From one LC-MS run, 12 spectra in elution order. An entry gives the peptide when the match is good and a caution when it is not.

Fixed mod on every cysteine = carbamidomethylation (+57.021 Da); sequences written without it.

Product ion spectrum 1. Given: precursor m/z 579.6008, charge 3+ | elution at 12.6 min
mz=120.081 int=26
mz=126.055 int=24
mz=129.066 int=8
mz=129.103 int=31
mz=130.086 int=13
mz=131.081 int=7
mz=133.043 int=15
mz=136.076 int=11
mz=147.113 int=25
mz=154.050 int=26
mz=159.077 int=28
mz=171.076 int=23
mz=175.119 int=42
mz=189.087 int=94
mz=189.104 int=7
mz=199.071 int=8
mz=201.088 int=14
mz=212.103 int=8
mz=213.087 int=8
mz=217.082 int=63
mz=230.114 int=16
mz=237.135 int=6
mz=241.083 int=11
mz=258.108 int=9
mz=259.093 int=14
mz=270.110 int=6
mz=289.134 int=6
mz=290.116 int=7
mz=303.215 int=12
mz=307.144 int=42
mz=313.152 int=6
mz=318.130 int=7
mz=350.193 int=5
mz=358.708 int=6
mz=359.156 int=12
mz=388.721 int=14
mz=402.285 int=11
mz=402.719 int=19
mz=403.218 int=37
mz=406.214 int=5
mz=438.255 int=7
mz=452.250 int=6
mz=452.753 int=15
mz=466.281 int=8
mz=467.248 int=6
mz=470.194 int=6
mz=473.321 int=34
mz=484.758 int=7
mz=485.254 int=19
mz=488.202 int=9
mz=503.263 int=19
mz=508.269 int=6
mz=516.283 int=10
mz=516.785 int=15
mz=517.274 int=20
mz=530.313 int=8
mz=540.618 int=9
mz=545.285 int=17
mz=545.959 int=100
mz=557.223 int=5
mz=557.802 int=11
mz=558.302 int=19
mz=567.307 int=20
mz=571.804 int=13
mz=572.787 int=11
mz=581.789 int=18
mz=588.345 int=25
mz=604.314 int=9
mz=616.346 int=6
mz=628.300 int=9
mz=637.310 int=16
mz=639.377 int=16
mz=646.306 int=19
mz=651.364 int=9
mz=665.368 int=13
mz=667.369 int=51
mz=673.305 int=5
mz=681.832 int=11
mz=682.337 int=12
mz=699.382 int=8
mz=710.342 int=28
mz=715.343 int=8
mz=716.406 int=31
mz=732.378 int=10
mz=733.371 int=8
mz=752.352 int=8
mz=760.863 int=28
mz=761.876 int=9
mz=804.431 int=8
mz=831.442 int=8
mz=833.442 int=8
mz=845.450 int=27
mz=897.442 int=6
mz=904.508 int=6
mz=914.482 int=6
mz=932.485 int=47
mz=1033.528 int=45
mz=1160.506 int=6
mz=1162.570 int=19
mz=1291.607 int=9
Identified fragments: {"175.119": "y_1", "189.087": "a_2", "199.071": "b_2-18", "212.103": "TGA-18 internal", "217.082": "b_2", "230.114": "TGA internal", "258.108": "GAE internal", "303.215": "y_2", "318.130": "b_3", "350.193": "y_6-17(2+)", "358.708": "y_6(2+)", "359.156": "ETGA internal", "402.285": "y_3", "473.321": "y_4", "508.269": "y_9-18(2+)", "517.274": "y_9(2+)", "557.223": "b_6-18", "572.787": "y_10-18(2+)", "581.789": "y_10(2+)", "588.345": "y_5", "637.310": "y_11-18(2+)", "646.306": "y_11(2+)", "681.832": "y_12(2+)", "682.337": "y_12(2+) M+1", "699.382": "y_6-17", "710.342": "y_13(2+)", "716.406": "y_6", "752.352": "y_14-17(2+)", "760.863": "y_14(2+)", "845.450": "y_7", "914.482": "y_8-18", "932.485": "y_8", "1033.528": "y_9", "1162.570": "y_10", "1291.607": "y_11"}
Best candidate: SETGAEETSEQDAVKR (confidence 90%)

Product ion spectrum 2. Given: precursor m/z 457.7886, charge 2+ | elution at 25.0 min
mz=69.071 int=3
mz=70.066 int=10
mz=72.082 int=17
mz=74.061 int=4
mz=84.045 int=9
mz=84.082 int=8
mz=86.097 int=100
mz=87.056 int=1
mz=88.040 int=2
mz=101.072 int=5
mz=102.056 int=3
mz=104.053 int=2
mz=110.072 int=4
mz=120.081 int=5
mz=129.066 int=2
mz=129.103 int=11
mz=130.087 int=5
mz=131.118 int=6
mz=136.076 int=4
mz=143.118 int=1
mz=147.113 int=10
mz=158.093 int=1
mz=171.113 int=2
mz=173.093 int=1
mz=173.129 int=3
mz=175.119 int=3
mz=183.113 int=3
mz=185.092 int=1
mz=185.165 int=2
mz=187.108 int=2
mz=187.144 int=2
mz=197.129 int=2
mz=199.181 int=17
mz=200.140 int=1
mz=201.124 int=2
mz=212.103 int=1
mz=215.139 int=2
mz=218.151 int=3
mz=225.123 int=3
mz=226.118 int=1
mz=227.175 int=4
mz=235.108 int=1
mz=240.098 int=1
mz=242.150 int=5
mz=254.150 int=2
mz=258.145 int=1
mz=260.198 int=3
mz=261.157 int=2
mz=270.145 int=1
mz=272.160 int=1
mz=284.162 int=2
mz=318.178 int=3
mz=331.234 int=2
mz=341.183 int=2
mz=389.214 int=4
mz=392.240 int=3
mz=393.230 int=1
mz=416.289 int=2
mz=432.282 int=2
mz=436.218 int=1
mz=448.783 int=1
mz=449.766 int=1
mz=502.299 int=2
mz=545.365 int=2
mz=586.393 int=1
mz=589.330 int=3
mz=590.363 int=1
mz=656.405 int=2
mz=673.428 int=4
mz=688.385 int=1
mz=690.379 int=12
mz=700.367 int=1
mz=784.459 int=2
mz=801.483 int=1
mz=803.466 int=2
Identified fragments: {"74.061": "imm(T)", "84.045": "imm(Q-17)", "84.082": "imm(K-17)", "86.097": "imm(L/I)", "101.072": "imm(Q)", "129.103": "y_1-18", "130.087": "y_1-17", "147.113": "y_1", "187.144": "LT-28 internal", "197.129": "LT-18 internal", "200.140": "y_2-18", "201.124": "y_2-17", "215.139": "LT internal", "218.151": "y_2", "225.123": "b_2-17", "242.150": "b_2", "331.234": "y_3", "392.240": "y_7-18(2+)", "432.282": "y_4", "448.783": "precursor-18(2+)", "545.365": "y_5", "673.428": "y_6", "784.459": "y_7-17", "801.483": "y_7"}
Best candidate: IQQLTLAK (confidence 99%)
Another precursor seems to contribute: LLTSLAGNK (2+, m/z 458.78): b_2 227.175, y_2 261.157, y_3 318.178, y_4 389.214, y_5 502.299, y_6 589.330, y_7 690.379, y_8 803.466

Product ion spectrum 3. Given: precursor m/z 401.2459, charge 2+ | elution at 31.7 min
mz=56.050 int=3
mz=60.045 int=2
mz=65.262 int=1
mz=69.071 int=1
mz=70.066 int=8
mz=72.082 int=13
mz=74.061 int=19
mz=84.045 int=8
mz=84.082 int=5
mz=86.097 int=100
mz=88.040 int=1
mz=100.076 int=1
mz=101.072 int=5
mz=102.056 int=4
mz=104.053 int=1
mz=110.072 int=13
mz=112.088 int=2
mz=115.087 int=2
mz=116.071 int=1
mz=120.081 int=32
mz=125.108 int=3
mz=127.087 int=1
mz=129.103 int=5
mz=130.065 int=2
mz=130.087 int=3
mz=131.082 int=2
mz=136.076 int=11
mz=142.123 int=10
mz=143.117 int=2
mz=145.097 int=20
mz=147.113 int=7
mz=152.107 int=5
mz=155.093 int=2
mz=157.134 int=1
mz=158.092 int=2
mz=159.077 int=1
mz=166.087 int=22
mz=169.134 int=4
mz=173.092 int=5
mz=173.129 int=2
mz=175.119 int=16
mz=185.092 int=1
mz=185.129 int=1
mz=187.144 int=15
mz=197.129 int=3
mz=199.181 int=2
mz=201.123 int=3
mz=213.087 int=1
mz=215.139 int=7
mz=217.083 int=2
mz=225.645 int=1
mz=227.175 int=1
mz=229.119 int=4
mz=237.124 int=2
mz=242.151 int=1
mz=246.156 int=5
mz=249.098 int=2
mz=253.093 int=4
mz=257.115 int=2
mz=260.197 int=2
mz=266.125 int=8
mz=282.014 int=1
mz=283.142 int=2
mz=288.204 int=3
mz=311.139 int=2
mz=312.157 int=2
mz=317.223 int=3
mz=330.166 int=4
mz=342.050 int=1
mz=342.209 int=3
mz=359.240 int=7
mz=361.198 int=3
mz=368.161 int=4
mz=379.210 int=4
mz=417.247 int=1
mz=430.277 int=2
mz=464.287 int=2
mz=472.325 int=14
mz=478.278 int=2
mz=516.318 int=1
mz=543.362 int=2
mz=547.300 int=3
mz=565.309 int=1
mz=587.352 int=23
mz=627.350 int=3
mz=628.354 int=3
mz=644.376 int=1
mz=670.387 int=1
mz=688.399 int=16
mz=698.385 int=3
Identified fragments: {"74.061": "imm(T)", "86.097": "imm(L/I)", "88.040": "imm(D)", "112.088": "imm(R-17)", "157.134": "LA-28 internal", "158.092": "y_1-17", "175.119": "y_1", "185.129": "LA internal", "187.144": "a_2", "197.129": "b_2-18", "199.181": "LL-28 internal", "201.123": "DL-28 internal", "215.139": "b_2", "217.083": "TD internal", "227.175": "LL internal", "229.119": "DL internal", "246.156": "y_2", "312.157": "b_3-18", "330.166": "b_3", "359.240": "y_3", "472.325": "y_4", "587.352": "y_5", "670.387": "y_6-18", "688.399": "y_6"}
Best candidate: LTDLLAR (confidence 99%)

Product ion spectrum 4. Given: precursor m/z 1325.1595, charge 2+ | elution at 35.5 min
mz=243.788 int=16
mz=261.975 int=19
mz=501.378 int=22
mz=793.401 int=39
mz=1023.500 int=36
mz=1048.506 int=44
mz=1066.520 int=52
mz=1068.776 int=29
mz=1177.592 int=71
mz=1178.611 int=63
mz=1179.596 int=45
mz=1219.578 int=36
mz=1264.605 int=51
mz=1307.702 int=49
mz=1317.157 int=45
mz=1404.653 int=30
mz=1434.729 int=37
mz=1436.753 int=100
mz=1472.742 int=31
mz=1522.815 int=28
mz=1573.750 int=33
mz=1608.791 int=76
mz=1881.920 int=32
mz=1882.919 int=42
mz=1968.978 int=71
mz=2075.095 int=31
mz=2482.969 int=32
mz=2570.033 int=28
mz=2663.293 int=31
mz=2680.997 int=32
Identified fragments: {"1023.500": "b_10-18", "1177.592": "y_11", "1434.729": "y_14", "1608.791": "y_16", "1881.920": "y_19", "1882.919": "y_19 M+1", "1968.978": "y_20"}
Best candidate: IVTETHSSSVSSGLSPYGQNAASTIR (confidence 60%) or something unlisted (confidence 40%)

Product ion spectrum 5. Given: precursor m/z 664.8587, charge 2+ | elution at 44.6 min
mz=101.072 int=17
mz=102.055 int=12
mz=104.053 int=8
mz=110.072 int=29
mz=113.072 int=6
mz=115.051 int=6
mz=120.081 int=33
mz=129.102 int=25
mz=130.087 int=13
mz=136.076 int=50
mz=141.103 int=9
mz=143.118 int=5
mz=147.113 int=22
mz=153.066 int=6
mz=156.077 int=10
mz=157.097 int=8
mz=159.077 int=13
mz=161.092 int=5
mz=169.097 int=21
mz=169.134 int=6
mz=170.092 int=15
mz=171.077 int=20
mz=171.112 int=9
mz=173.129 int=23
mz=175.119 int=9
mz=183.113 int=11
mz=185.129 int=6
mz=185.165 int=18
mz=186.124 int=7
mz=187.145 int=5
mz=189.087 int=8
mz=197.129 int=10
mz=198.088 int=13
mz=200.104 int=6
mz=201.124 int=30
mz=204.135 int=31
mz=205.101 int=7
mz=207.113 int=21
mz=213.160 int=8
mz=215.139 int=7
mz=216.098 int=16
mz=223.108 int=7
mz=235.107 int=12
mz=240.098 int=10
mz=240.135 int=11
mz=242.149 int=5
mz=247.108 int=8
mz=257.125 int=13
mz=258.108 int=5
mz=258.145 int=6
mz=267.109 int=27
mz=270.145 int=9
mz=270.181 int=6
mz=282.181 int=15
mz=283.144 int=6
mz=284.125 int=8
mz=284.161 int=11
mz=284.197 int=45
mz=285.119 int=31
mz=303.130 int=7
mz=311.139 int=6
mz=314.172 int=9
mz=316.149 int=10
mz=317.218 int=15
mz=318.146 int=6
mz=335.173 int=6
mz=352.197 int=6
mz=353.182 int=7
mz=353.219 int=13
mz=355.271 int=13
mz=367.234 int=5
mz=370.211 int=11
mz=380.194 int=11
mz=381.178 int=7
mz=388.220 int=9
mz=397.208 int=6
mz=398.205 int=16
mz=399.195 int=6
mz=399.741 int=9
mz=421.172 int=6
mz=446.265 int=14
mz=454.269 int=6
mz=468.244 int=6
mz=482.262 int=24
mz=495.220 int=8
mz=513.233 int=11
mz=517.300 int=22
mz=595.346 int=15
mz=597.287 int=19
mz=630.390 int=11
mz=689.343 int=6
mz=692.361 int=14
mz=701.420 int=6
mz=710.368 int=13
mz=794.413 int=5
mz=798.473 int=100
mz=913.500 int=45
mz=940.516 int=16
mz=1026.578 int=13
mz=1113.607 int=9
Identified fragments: {"102.055": "imm(E)", "115.051": "b_2", "129.102": "y_1-18", "130.087": "y_1-17", "147.113": "y_1", "186.124": "y_2-18", "198.088": "b_3-18", "204.135": "y_2", "216.098": "b_3", "282.181": "PAL internal", "284.125": "DPA internal", "285.119": "b_4-18", "303.130": "b_4", "314.172": "LAE internal", "316.149": "SLD internal", "317.218": "y_3", "353.219": "PALA internal", "397.208": "LDPA internal", "398.205": "b_5-18", "399.741": "y_8(2+)", "446.265": "y_4", "482.262": "PALAE internal", "513.233": "b_6-18", "517.300": "y_5", "595.346": "PALAEI internal", "701.420": "y_7", "794.413": "b_9-18", "798.473": "y_8", "913.500": "y_9", "1026.578": "y_10", "1113.607": "y_11"}
Best candidate: GGTSLDPALAEIGK (confidence 99%)

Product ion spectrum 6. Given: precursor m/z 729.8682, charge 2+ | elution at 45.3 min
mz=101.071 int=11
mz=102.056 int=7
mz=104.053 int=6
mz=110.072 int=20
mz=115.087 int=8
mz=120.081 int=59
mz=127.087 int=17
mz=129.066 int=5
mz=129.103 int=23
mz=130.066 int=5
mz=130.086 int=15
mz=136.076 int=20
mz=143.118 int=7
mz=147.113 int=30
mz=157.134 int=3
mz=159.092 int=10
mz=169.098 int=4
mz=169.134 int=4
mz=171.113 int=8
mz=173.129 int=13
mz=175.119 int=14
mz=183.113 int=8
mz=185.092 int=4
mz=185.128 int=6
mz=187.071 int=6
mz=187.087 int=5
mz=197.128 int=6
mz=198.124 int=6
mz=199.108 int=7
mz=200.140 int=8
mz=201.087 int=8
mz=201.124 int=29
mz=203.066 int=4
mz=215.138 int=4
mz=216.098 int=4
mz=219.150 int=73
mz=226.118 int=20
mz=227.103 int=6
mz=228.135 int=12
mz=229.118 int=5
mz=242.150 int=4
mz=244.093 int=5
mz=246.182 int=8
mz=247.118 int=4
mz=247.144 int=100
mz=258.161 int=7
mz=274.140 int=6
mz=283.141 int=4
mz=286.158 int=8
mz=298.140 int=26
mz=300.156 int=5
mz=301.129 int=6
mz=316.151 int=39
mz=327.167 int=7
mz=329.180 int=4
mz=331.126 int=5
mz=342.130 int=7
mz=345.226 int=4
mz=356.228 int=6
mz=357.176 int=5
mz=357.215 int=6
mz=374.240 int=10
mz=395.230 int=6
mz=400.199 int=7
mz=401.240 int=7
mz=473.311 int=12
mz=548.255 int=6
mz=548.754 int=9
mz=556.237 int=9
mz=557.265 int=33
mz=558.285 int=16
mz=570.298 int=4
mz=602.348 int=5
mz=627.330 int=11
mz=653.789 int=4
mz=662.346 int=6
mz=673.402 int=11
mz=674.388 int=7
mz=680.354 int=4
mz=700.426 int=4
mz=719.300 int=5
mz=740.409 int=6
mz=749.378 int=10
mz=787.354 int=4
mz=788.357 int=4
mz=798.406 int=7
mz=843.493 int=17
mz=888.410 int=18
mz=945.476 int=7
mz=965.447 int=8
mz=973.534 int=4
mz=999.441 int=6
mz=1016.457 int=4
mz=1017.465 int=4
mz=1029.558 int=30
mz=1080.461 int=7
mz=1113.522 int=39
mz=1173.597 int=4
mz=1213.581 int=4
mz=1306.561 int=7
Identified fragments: {"101.071": "imm(Q)", "120.081": "imm(F)", "129.103": "y_1-18", "130.086": "y_1-17", "136.076": "imm(Y)", "147.113": "y_1", "219.150": "a_2", "247.144": "b_2", "327.167": "PQT internal", "331.126": "TND internal", "395.230": "y_3", "548.255": "y_9-18(2+)", "548.754": "y_9-17(2+)", "556.237": "PQTND internal", "557.265": "y_9(2+)", "719.300": "PQTNDY internal", "888.410": "y_7", "999.441": "y_8-17", "1113.522": "y_9"}
Best candidate: VFVPQTNDYFTK (confidence 99%)
Another precursor seems to contribute: LSDIGEGIAEVQVK (2+, m/z 729.40): b_2 201.124, y_2 246.182, b_3 316.151, y_3 374.240, y_4 473.311, y_5 602.348, y_8 843.493, y_10 1029.558

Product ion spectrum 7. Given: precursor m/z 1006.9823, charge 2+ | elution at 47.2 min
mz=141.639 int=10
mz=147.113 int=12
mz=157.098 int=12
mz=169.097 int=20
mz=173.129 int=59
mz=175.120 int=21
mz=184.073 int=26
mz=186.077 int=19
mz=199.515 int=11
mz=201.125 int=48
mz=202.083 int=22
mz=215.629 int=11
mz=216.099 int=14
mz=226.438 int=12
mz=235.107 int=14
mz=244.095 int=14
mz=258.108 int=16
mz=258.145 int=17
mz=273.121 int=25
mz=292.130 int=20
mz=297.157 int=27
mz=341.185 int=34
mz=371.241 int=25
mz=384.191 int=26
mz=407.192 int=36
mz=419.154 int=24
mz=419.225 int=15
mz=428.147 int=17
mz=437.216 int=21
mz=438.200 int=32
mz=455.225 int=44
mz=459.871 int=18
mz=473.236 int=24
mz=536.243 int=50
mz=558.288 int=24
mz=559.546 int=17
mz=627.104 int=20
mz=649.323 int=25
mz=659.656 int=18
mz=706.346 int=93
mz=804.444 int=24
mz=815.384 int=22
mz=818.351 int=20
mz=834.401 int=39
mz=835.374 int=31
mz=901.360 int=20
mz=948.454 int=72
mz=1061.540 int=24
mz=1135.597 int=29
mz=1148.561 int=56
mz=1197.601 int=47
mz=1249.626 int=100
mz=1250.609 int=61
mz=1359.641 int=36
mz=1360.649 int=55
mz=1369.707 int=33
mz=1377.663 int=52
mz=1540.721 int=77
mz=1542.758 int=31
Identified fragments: {"147.113": "y_1", "173.129": "a_2", "184.073": "NS-18 internal", "201.125": "b_2", "202.083": "NS internal", "235.107": "AY internal", "258.145": "y_2-18", "273.121": "NSA internal", "292.130": "YQ internal", "297.157": "b_3-18", "384.191": "b_4-18", "407.192": "y_3", "455.225": "b_5-18", "473.236": "b_5", "536.243": "y_4", "649.323": "y_5", "706.346": "y_6", "834.401": "y_7", "948.454": "y_8", "1061.540": "y_9", "1148.561": "y_10", "1249.626": "y_11", "1359.641": "y_12-18", "1360.649": "y_12-17", "1377.663": "y_12", "1540.721": "y_13"}
Best candidate: SLNSAYQTSLNQGLEMEK (confidence 99%)

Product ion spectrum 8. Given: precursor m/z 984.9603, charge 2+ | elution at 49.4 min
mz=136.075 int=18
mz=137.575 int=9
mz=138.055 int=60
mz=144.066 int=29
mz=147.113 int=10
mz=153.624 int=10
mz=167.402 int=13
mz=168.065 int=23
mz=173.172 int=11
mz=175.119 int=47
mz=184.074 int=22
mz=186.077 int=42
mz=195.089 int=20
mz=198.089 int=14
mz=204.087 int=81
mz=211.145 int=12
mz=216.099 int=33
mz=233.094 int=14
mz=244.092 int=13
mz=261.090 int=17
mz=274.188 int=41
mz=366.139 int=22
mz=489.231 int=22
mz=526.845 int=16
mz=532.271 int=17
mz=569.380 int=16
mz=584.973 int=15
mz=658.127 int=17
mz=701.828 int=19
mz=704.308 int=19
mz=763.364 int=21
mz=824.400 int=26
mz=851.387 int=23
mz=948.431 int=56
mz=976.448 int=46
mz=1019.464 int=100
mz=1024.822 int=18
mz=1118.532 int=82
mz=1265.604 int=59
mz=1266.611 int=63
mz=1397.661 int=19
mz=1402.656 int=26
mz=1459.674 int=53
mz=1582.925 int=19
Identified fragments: {"175.119": "y_1", "195.089": "GH internal", "198.089": "b_2-18", "216.099": "b_2", "274.188": "y_2", "532.271": "y_4", "701.828": "y_12(2+)", "704.308": "b_6", "851.387": "b_7", "948.431": "y_8", "976.448": "precursor-17(2+)", "1019.464": "y_9", "1118.532": "y_10", "1265.604": "y_11", "1266.611": "y_11 M+1", "1402.656": "y_12", "1459.674": "y_13"}
Best candidate: NTFFGHFVAGETEEEVR (confidence 99%)

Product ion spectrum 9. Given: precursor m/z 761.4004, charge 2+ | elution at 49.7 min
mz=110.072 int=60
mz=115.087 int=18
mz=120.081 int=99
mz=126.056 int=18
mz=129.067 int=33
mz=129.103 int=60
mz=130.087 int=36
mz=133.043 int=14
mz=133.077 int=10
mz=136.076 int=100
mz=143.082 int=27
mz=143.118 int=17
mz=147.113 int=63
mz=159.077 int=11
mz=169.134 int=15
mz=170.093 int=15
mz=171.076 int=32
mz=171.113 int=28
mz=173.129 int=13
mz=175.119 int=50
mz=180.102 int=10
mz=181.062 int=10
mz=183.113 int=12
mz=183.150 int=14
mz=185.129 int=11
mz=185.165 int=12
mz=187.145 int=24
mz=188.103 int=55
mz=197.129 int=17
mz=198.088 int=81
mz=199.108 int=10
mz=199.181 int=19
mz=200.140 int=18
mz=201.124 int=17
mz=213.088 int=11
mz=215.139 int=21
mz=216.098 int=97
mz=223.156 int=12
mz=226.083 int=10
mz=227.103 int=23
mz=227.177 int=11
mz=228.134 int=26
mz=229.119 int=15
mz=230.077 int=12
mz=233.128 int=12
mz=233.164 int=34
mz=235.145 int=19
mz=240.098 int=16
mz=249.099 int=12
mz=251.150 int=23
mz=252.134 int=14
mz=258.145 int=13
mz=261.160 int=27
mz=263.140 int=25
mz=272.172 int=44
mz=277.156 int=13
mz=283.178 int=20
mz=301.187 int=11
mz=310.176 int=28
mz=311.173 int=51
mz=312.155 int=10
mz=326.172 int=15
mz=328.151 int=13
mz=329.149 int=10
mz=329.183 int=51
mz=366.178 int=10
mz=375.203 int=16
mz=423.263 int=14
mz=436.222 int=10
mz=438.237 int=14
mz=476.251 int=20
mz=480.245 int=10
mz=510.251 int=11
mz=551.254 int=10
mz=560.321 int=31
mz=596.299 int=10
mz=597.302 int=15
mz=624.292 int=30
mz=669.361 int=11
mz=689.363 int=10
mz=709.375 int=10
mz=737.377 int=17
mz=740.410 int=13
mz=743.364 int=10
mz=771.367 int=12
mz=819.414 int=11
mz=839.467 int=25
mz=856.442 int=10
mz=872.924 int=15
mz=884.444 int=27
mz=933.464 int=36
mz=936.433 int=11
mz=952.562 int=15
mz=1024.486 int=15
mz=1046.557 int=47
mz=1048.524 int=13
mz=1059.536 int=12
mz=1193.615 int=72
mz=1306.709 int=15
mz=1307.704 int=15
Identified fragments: {"110.072": "imm(H)", "120.081": "imm(F)", "129.103": "y_1-18", "130.087": "y_1-17", "136.076": "imm(Y)", "147.113": "y_1", "187.145": "TI-28 internal", "188.103": "a_2", "197.129": "TI-18 internal", "198.088": "b_2-18", "200.140": "IN-28 internal", "215.139": "TI internal", "216.098": "b_2", "223.156": "HL-28 internal", "228.134": "IN internal", "233.164": "IF-28 internal", "251.150": "HL internal", "261.160": "IF internal", "277.156": "LY internal", "301.187": "a_3", "310.176": "y_2", "311.173": "b_3-18", "312.155": "b_3-17", "329.183": "b_3", "375.203": "FIN internal", "423.263": "y_3", "476.251": "b_4", "510.251": "MQHL internal", "560.321": "y_4", "819.414": "y_6", "933.464": "y_7", "1046.557": "y_8", "1193.615": "y_9", "1306.709": "y_10", "1307.704": "y_10 M+1"}
Best candidate: NTIFINMQHLYK (confidence 99%)

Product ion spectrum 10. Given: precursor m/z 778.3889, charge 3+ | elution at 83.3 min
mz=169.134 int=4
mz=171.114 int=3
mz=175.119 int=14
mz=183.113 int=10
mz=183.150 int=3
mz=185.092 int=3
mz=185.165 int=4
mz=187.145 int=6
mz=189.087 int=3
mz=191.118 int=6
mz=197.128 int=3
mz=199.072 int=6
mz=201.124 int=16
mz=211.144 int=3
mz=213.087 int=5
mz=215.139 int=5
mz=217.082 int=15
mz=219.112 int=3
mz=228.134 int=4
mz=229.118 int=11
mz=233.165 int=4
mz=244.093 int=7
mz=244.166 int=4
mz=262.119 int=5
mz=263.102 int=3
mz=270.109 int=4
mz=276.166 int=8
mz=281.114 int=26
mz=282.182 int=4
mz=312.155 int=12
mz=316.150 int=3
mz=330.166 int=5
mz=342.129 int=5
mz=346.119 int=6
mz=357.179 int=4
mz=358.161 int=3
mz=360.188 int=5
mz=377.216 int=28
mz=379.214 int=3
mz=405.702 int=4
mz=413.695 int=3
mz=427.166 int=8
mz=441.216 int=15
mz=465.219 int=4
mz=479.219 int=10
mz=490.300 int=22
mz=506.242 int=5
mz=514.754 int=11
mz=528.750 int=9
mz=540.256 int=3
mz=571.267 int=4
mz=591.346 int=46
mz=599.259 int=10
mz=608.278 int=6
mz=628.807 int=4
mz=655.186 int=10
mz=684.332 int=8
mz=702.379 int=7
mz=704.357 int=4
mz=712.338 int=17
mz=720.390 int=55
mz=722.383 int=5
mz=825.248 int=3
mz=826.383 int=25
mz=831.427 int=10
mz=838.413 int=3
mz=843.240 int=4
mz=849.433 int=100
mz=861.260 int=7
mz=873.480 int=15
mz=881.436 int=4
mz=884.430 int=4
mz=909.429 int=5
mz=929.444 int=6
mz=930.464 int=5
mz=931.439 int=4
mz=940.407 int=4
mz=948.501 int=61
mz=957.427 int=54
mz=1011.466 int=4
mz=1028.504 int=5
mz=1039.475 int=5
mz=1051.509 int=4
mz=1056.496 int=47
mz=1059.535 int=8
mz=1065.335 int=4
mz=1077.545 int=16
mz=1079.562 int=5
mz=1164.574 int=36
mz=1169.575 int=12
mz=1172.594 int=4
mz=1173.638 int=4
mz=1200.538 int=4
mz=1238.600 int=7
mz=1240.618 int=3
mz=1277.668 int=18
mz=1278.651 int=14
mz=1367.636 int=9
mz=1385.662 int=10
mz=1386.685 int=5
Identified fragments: {"175.119": "y_1", "183.113": "LS-18 internal", "187.145": "TI-28 internal", "189.087": "SE-28 internal", "191.118": "a_2", "197.128": "TI-18 internal", "199.072": "SE-18 internal", "201.124": "LS internal", "215.139": "TI internal", "217.082": "SE internal", "219.112": "b_2", "228.134": "LN internal", "229.118": "EV internal", "244.093": "DQ internal", "263.102": "FD internal", "276.166": "y_2", "312.155": "LSE-18 internal", "316.150": "SEV internal", "330.166": "LSE internal", "358.161": "EVE internal", "360.188": "y_3-17", "377.216": "y_3", "413.695": "b_7(2+)", "479.219": "b_8(2+)", "490.300": "y_4", "528.750": "b_9(2+)", "571.267": "a_5", "591.346": "y_5", "599.259": "b_5", "628.807": "b_11(2+)", "684.332": "b_12-18(2+)", "702.379": "y_6-18", "712.338": "b_6", "720.390": "y_6", "826.383": "b_7", "831.427": "y_7-18", "849.433": "y_7", "940.407": "b_8-17", "948.501": "y_8", "957.427": "b_8", "1028.504": "a_9", "1039.475": "b_9-17", "1056.496": "b_9", "1059.535": "y_9-18", "1077.545": "y_9", "1164.574": "y_10", "1169.575": "b_10", "1238.600": "b_11-18", "1277.668": "y_11", "1367.636": "b_12-18", "1385.662": "b_12"}
Best candidate: AFDQHLNMVLSEVEETITTR (confidence 99%)

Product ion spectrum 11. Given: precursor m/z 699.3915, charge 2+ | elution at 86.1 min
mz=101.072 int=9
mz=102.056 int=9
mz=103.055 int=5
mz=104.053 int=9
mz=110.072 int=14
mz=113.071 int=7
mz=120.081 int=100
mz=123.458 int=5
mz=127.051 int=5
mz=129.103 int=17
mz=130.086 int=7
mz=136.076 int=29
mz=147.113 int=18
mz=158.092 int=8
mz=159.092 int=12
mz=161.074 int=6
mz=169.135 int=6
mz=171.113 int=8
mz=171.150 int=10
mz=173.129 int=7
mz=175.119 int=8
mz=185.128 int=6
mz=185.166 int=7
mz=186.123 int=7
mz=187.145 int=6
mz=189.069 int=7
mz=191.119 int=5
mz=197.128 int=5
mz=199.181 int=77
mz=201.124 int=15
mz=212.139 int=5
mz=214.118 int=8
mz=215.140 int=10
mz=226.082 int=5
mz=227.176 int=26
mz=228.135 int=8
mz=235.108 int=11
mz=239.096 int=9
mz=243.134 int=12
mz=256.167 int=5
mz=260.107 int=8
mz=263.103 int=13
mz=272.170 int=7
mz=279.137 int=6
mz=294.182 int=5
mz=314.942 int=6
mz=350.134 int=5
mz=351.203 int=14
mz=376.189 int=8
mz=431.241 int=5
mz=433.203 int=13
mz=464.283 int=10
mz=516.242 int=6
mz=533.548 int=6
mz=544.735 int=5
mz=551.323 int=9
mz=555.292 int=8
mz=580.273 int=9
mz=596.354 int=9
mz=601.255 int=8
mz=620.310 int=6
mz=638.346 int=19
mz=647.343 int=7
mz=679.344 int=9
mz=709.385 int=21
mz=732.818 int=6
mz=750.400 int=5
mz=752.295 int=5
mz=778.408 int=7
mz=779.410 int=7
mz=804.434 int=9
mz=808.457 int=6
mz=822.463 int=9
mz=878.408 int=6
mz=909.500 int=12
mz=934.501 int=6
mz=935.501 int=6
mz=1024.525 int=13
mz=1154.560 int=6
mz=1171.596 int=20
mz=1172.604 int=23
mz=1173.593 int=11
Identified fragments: {"120.081": "imm(F)", "129.103": "y_1-18", "130.086": "y_1-17", "147.113": "y_1", "171.113": "LG internal", "173.129": "SL-28 internal", "185.128": "LA internal", "199.181": "a_2", "201.124": "SL internal", "227.176": "b_2", "235.108": "FD-28 internal", "263.103": "FD internal", "294.182": "y_2", "350.134": "FDS internal", "351.203": "y_3", "464.283": "y_4", "551.323": "y_5", "638.346": "y_6", "709.385": "y_7", "822.463": "y_8", "909.500": "y_9", "934.501": "b_9", "935.501": "b_9 M+1", "1024.525": "y_10", "1154.560": "y_11-17", "1171.596": "y_11", "1172.604": "y_11 M+1"}
Best candidate: LLFDSLASSLGFK (confidence 99%)
Another precursor seems to contribute: GMAMNLDVDNVGVVVFGNDK (3+, m/z 698.67): b_2 189.069, b_3 260.107, y_4 433.203, y_5 580.273, y_6 679.344, y_7 778.408

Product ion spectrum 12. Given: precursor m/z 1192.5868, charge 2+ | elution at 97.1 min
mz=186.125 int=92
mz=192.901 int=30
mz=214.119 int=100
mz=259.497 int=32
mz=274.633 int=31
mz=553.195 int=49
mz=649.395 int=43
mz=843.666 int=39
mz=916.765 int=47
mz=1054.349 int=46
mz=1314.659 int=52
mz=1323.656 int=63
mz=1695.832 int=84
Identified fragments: {"186.125": "a_2", "214.119": "b_2", "649.395": "y_5", "1323.656": "y_11", "1695.832": "y_15"}
Best candidate: NVIQSFSEGVMEDEGLFELLK (confidence 60%) or something unlisted (confidence 40%)

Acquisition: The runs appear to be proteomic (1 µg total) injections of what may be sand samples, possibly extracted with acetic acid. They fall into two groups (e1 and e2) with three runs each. The peptides come from proteins digested with trypsin. Acquired with HCD fragmentation.